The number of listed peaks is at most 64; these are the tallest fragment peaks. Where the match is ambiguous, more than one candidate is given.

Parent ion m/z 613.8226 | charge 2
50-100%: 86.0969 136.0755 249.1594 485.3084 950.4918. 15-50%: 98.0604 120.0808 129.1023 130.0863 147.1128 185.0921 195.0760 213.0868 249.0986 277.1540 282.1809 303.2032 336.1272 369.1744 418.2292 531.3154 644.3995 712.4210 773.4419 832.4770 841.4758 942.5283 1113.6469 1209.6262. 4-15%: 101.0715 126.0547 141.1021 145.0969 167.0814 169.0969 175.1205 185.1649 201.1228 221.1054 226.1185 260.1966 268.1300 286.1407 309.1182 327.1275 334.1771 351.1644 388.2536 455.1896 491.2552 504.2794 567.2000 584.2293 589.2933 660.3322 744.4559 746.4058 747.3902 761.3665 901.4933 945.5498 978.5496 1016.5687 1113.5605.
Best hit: LYGFSAAEALGK - almost certain, 98%
Molecular formula: C57H87N13O17
Theoretical neutral mass: 1225.6343 Da
Matched intensity: 38%
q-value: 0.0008
Order taken from the database: S5-E8, A9-G11
What each peak is:
86.0969	imm(L/I)
120.0808	imm(F)
129.1023	y1-H2O
130.0863	y1-NH3
136.0755	imm(Y)
147.1128	y1
249.1594	a2
277.1540	b2
334.1771	b3
388.2536	y4
455.1896	int. YGFS
746.4058	y8
950.4918	y10
1113.5605	y11

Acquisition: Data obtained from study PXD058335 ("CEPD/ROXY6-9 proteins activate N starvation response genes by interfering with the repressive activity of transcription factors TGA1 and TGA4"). Sample origin: Arabidopsis thaliana. Sample conditions: strain: Col-0; material: root; treatment: biotin 150 µM, 1 h; extract: streptavidin pull-down of biotinylated proteins. Peptides were produced with trypsin as the protease. The experiment used Q Exactive HF as its mass spectrometer. Peaks come from MaxQuant's processed lists, in which most multiply charged fragments are given as 1+.